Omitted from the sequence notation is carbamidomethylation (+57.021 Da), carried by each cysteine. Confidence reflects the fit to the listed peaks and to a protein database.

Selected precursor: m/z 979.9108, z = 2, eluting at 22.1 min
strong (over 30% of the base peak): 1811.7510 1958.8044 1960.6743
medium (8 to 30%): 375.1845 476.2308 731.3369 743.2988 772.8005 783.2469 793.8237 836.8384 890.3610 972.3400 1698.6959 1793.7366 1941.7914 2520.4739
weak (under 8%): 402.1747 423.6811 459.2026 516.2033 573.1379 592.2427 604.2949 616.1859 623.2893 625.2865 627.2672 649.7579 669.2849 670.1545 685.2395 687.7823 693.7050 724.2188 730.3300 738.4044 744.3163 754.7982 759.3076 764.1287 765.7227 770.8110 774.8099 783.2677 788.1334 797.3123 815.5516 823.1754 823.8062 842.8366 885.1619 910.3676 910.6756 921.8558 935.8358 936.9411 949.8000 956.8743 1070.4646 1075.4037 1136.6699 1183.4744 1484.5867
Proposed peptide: CLQEHGNTQDDGQTNLE
Certainty: very high, 99%
Molecular formula: C76H119N25O34S | Error: -0.1 ppm | Bonds covered: 8 of 16 | Measured neutral mass: 1957.807 Da | Residues whose order the peaks leave open: C1-Q3, E4-D10
Fragment annotation:
375.1845 y(3)
402.1747 b(3)
459.2026 y(4)-NH3
476.2308 y(4)
592.2427 b(10)^2
604.2949 y(5)
649.7579 b(11)^2
759.3076 y(7)-NH3
770.8110 y(14)-NH3^2
1183.4744 b(10)
1698.6959 b(15)
1793.7366 b(16)-H2O
1811.7510 b(16)
1958.8044 p

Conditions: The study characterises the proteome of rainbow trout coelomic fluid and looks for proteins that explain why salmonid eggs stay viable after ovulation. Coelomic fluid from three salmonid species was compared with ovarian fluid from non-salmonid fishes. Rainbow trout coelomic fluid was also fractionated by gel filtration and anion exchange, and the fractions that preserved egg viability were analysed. Proteins were subjected to digestion with trypsin. Note that the instrument was timsTOF Pro.